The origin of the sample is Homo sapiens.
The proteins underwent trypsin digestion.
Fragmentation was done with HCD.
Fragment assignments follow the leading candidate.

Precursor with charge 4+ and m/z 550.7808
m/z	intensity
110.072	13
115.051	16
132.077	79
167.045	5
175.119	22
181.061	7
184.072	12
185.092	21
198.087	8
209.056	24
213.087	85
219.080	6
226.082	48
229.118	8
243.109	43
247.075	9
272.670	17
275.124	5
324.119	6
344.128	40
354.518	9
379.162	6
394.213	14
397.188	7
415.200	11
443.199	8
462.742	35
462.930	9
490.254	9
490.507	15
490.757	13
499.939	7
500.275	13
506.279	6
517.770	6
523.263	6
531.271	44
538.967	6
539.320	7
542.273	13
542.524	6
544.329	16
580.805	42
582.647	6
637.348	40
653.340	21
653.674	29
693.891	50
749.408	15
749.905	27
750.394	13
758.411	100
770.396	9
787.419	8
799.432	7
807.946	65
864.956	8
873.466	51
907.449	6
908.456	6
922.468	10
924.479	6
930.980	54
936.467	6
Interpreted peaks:
110.072: immonium H
175.119: y1
185.092: PD-CO internal
213.087: PD internal
219.080: DM-CO internal
226.082: b2-NH3
229.118: VE internal
243.109: b2
247.075: DM internal
272.670: y4^2
275.124: HH internal
344.128: PDM internal
354.518: y9^3
394.213: y7^2
443.199: PDMV internal
462.742: y8^2
462.930: y12^3
490.254: y17^4
490.507: y17^4 iso1
490.757: y17^4 iso2
531.271: y9^2
538.967: y14^3
544.329: y4
580.805: y10^2
582.647: y15^3
637.348: y11^2
653.340: y17^3
653.674: y17^3 iso1
693.891: y12^2
749.408: y13-H2O^2
749.905: y13-NH3^2
758.411: y13^2
770.396: y7-NH3
787.419: y7
799.432: y14-NH3^2
807.946: y14^2
864.956: y15-NH3^2
873.466: y15^2
907.449: y8-NH3
908.456: y8-NH3 iso1
922.468: y16-NH3^2
924.479: y8
930.980: y16^2
Proposed peptides: {"NQPDMVELLVHHGADVNRR": "almost certain, 99%"}
Calculated monoisotopic mass: 2199.0967 Da
Bonds covered: 13 of 18
Taxon: Homo sapiens
Precursor neutral mass: 2199.094 Da